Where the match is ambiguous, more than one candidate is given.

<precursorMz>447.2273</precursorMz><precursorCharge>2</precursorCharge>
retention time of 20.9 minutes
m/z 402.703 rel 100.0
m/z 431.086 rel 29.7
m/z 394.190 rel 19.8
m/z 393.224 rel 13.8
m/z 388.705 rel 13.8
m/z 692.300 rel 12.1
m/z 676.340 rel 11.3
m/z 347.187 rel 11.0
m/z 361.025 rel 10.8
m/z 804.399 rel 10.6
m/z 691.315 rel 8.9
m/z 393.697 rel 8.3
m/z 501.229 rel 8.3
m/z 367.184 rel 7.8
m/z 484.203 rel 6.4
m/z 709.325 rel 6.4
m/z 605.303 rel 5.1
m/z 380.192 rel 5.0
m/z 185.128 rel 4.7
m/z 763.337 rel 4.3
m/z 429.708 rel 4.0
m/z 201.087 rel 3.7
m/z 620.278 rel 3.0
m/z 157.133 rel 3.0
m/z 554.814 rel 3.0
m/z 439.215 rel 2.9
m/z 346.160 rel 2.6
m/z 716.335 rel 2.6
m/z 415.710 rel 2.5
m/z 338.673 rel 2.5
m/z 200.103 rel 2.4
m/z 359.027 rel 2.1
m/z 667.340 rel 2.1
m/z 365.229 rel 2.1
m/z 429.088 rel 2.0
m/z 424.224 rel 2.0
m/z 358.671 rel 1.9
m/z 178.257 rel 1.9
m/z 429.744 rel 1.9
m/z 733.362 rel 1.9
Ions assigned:
- y(5), 501.229
- y(7) +AH, 709.325
- b(2) +LA, 185.128
- b(4) +AH, 393.224
- b(6) +PD, 605.303
- b(7) +A, 676.340
- b(7)^2+, 338.673
- b(8) +Q, 804.399
- b(8)^2+, 402.703
- y(2)-H2O, 200.103
- y(2)-NH3, 201.087
- y(5)-NH3, 484.203
- y(6)-H2O, 620.278
- y(7)-H2O, 691.315
- y(7)-NH3, 692.300
- y(7)-H2O^2+, 346.160
- y(8)-NH3, 763.337
- b(8)-H2O^2+, 393.697
- b(8)-NH3^2+, 394.190
- a(2), 157.133
- a(4), 365.229
ID: LAAHPDAQA
Est. probability: 99%
Modifications: none
Elemental formula: C38H60N12O13
Calculated monoisotopic mass: 892.4403 Da
Explained intensity: 69%
Protein match: Basal cell adhesion molecule (BCAM, P50895)
Location: 23-31
Protein's organism: Homo sapiens
Measured neutral mass: 892.440 Da

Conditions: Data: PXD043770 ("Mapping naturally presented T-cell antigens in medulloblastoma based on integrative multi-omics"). The material is from Homo sapiens. The sample: material: brain tumor tissue; clinical group: medulloblastoma; extract: HLA class I immunoprecipitation (W6/32). There was no protease digestion in this experiment. Acquired on Orbitrap Fusion Lumos with CID.